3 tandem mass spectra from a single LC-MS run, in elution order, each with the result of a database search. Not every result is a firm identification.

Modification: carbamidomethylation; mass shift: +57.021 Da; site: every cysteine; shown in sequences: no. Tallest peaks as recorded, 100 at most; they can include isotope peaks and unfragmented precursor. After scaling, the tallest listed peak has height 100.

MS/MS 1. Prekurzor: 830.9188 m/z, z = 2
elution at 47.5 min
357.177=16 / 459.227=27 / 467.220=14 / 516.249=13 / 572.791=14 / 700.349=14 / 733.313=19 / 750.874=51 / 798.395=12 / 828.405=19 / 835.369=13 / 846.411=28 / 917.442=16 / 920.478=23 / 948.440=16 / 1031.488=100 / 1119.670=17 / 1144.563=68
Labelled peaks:
- b8, 733.313
- b9, 846.411
- b10, 917.442
- b11, 1031.488
- b12, 1144.563
- y8-NH3, 798.395
- b9-H2O, 828.405
- LNE internal, 357.177
ID: TPGFSGADLANLLNEAA, 0.90

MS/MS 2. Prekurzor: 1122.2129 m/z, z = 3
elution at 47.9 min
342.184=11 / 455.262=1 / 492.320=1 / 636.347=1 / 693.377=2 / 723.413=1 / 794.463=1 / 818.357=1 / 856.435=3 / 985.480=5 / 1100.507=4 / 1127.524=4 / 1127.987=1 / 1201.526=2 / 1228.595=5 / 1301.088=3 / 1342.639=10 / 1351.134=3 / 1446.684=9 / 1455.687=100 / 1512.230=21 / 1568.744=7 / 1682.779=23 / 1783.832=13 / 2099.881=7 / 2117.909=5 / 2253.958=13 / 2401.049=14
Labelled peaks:
- y6, 636.347
- y7, 693.377
- y8, 856.435
- y9, 985.480
- y10, 1100.507
- y12, 1342.639
- y15, 1682.779
- y16, 1783.832
- y19, 2253.958
- y20, 2401.049
- y22++, 1301.088
- y25++, 1455.687
- y26++, 1512.230
- b3, 342.184
- b4, 455.262
- y18-NH3, 2099.881
- y25-H2O++, 1446.684
ID: NNIIPLVTVFHW[+31.9898]DTPQDLEDEYGGFLSGR, 0.35

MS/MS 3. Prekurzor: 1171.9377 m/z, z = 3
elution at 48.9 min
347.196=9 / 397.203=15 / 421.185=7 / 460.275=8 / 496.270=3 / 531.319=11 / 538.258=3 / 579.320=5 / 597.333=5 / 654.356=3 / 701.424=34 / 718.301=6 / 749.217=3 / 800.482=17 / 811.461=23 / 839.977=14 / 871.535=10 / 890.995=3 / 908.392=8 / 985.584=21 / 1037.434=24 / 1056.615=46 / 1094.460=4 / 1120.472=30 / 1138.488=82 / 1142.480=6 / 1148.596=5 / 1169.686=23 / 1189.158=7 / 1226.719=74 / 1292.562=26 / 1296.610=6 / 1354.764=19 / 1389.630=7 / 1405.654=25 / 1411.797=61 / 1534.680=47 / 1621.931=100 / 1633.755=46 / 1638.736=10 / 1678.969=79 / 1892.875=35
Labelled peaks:
- y3, 347.196
- y4, 460.275
- y5, 531.319
- y7, 701.424
- y8, 800.482
- y9, 871.535
- y10, 985.584
- y11, 1056.615
- y12, 1169.686
- y13, 1226.719
- y14, 1354.764
- y15, 1411.797
- y17, 1621.931
- y17++, 811.461
- y18, 1678.969
- y18++, 839.977
- b4, 421.185
- b8, 908.392
- b9, 1037.434
- b10, 1138.488
- b12, 1292.562
- b13, 1405.654
- b14, 1534.680
- b15, 1633.755
- b18, 1892.875
- b10-H2O, 1120.472
ID: T[+27.9949]PGHPENFETPGIEVTTGPLGQGIANAVGLALAEK, 0.65; alternatively [+27.9949]-TPGHPENFETPGIEVTTGPLGQGIANAVGLALAEK, 0.05
The site of the modification is ambiguous.

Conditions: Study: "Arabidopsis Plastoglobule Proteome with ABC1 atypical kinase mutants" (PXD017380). The sample comes from Arabidopsis thaliana. Sample conditions: strain: Col-0; time: 2.5 weeks growth; medium: soil, 16 hour photoperiod. Digestion was done with trypsin. These spectra were measured on Q Exactive.